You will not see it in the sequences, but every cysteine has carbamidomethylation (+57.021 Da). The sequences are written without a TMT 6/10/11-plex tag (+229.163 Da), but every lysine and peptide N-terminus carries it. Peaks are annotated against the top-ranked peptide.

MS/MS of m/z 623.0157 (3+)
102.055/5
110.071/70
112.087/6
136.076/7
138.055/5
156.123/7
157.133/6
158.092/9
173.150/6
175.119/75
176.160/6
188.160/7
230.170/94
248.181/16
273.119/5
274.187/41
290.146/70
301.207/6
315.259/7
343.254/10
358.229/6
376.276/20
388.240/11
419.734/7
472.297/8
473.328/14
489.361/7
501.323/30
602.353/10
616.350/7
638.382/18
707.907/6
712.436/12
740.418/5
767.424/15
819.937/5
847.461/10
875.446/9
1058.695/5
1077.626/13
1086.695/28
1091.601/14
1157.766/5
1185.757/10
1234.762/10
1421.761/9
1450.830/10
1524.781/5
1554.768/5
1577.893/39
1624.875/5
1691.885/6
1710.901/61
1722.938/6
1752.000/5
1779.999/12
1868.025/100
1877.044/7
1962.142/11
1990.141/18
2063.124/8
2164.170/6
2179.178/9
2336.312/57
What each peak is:
102.06: imm. E
112.09: imm. R-NH3
136.08: imm. Y
158.09: y1-NH3
175.12: y1
230.17: cleaved tag
273.12: y2-NH3
290.15: y2
315.26: a1
343.25: b1
472.30: b2
616.35: b4
1058.70: a6
1086.70: b6
1157.77: a7
1185.76: b7
1524.78: y12
1577.89: b11
Top hit: LESGLKVYGGDDR
Confidence: 99%
Chemical formula: C76[13C]8H137N19[15N]2O26
Matched intensity: 35%
Bond coverage: 7 of 12
Precursor neutral mass: 1866.025 Da
Stretches of unproven order: S3-G4, L5-K6, Y8-D11

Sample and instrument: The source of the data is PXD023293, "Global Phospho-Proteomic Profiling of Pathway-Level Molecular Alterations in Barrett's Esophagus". Biological source: Homo sapiens. Sample details: material: esophageal biopsy; multiplexed: Barrett's esophagus, paired adjacent normal and non-Barrett's control biopsies. The digest was prepared with trypsin. MS instrument: Q Exactive HF-X. Multiply charged fragments may be listed at their singly charged m/z, since the data were charge-deconvoluted.